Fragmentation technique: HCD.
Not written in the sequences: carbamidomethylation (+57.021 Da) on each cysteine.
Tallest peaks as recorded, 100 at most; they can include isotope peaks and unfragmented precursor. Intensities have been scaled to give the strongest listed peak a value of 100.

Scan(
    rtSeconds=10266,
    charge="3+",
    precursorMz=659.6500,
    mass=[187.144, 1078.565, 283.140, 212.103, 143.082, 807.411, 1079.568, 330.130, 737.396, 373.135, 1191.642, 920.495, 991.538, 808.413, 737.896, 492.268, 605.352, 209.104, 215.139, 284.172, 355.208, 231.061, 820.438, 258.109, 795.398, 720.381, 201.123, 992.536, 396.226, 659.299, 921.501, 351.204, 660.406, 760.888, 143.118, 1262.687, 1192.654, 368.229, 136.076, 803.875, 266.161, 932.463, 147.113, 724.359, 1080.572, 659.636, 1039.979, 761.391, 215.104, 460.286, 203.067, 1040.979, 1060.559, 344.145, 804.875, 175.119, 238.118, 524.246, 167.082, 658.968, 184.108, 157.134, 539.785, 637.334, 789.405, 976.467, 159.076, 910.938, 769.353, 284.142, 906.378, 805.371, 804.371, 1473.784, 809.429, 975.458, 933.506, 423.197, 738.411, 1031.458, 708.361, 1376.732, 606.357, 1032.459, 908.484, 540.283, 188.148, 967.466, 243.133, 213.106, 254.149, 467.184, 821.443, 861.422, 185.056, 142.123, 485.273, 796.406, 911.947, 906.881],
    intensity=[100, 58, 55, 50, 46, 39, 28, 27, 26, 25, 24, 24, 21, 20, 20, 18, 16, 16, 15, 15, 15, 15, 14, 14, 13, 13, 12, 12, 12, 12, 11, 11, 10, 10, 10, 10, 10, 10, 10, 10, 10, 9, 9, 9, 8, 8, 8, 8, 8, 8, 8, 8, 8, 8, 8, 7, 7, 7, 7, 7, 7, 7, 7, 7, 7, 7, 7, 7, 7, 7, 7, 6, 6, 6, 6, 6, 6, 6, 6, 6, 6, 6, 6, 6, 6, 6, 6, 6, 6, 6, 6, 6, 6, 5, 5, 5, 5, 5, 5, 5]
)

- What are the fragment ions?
  147.113 is y(1), 284.172 is y(2), 355.208 is y(3), 492.268 is y(4), 605.352 is y(5), 720.381 is y(6), 807.411 is y(7), 920.495 is y(8), 991.538 is y(9), 1078.565 is y(10), 539.785 is y(10)^2, 1191.642 is y(11), 1262.687 is y(12), 1376.732 is y(13), 1473.784 is y(14), 737.396 is y(14)^2, 143.082 is b(1), 258.109 is b(2), 373.135 is b(3), 266.161 is y(2)-H2O, 789.405 is y(7)-H2O, 1060.559 is y(10)-H2O, 283.140 is int(PNA), 396.226 is int(PNAL), 284.142 is int(PNA) M+1, 540.283 is y(10)^2 M+1, 606.357 is y(5) M+1, 737.896 is y(14)^2 M+1, 808.413 is y(7) M+1, 921.501 is y(8) M+1, 992.536 is y(9) M+1, 1079.568 is y(10) M+1, 1080.572 is y(10) M+2, 1192.654 is y(11) M+1

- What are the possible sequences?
  (+43.01)-VDDMPNALSALSDLHAHK - 90%

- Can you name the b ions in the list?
  b1, b2 and b3.

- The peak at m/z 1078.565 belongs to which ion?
  Peak m/z 1078.565 -> y(10): the last 10 residues (SALSDLHAHK), charge 1+.

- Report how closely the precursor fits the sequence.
  The calculated m/z comes out at 659.6547, for an error of -7.1 ppm.

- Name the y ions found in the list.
  y1, y2, y3, y4, y5, y6, y7, y8, y9, y10, y11, y12, y13 and y14.